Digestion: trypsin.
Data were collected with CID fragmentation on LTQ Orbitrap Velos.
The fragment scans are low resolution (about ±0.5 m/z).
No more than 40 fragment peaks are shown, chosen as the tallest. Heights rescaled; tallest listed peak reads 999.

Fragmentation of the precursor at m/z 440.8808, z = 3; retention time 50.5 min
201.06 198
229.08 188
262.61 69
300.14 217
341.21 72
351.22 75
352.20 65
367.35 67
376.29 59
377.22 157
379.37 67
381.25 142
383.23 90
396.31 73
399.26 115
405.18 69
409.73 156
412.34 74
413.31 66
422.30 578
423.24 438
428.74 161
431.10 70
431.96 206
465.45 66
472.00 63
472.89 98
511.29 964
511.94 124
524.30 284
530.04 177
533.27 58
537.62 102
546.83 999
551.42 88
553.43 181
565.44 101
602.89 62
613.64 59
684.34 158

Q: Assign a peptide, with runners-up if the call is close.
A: DLAPTDAIM(ox)AMR
Confidence in the match: strong

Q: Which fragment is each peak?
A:
y3+	377.22
y4+	524.30
y4++	262.61
y7++	412.34
y9++	511.29
y10++	546.83
b2+	229.08
b3+	300.14
b7+	684.34
b8++	399.26
b9++	472.89
a2+	201.06

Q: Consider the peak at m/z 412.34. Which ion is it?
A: Peak at m/z 412.34, assigned y7++: the last 7 residues (DAIMAMR), charge 2+.

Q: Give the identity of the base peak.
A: m/z 546.83 corresponds to y10++, i.e. the last 10 residues (APTDAIMAMR), charge 2+.

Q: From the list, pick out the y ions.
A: y3, y4, y7, y9 and y10.

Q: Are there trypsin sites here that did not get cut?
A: Missed cleavages: none.